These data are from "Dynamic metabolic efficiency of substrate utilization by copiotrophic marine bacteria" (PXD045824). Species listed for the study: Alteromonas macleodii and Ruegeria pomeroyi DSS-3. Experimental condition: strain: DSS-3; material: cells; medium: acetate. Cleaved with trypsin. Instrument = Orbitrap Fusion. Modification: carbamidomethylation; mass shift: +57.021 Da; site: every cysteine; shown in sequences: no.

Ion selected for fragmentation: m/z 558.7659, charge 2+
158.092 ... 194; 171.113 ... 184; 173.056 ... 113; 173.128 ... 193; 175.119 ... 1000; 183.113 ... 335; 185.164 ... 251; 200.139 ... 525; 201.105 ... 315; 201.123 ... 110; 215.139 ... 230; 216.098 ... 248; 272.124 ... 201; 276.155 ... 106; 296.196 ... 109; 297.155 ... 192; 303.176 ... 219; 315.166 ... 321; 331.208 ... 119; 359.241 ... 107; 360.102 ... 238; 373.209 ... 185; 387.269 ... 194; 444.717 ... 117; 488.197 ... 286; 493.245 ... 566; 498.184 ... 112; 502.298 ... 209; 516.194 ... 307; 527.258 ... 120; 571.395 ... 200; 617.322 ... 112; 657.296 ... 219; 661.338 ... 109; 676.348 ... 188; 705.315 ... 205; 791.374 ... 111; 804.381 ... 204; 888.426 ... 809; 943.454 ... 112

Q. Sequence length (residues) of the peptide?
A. 10 residues long.

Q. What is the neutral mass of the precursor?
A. 1115.517 Da, which is the difference m/z − 1.00728 multiplied by 2.

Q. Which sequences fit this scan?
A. MPPDGTLEEK [99%]

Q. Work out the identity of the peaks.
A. a2 = 201.105, y2 = 276.155, y8²⁺ = 444.717, y9²⁺ = 493.245, y6 = 676.348, y7 = 791.374, y8 = 888.426

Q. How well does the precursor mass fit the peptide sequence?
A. Calculation gives m/z 558.7657, hence an error of +0.3 ppm.

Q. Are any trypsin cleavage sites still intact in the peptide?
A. None were missed.